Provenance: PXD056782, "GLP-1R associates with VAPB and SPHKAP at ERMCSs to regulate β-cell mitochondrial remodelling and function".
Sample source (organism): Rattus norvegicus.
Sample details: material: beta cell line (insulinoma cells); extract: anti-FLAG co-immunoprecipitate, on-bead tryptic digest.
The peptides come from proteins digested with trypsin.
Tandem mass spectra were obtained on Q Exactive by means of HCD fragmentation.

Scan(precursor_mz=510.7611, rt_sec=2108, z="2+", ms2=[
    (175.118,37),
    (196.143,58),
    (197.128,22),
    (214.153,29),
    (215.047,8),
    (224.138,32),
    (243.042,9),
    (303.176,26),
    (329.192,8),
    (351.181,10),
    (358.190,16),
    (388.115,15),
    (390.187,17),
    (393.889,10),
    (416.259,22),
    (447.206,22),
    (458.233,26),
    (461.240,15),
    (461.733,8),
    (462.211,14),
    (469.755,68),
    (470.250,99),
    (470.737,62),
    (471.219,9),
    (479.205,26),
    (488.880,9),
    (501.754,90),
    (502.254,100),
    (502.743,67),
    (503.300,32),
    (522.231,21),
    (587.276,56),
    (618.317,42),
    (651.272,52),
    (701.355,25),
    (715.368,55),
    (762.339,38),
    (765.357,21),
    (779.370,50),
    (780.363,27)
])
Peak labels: 175.12 [y1+] | 214.15 [a2+] | 224.14 [b2-H2O+] | 329.19 [y3-CH4SO+] | 358.19 [y6-CH4SO++] | 390.19 [y6++] | 458.23 [y4-CH4SO+] | 501.75 [precursor-H2O++] | 502.25 [precursor-H2O++ iso1] | 522.23 [y4+] | 587.28 [y5-CH4SO+] | 651.27 [y5+] | 715.37 [y6-CH4SO+] | 762.34 [y6-NH3+] | 779.37 [y6+]
Peptide: QLKEEM[Oxidation]AR
Confidence: confident
Lower-ranked matches: nothing close
Modifications: oxidation on M6 | Elemental formula: C41H73N13O15S | Monoisotopic mass: 1019.5070 Da | Precursor error: +0.7 ppm | Share of listed intensity explained: 46% | Backbone bonds with an ion: 4 of 7 | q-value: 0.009 | Order taken from the database: Q1-L2, E5-A7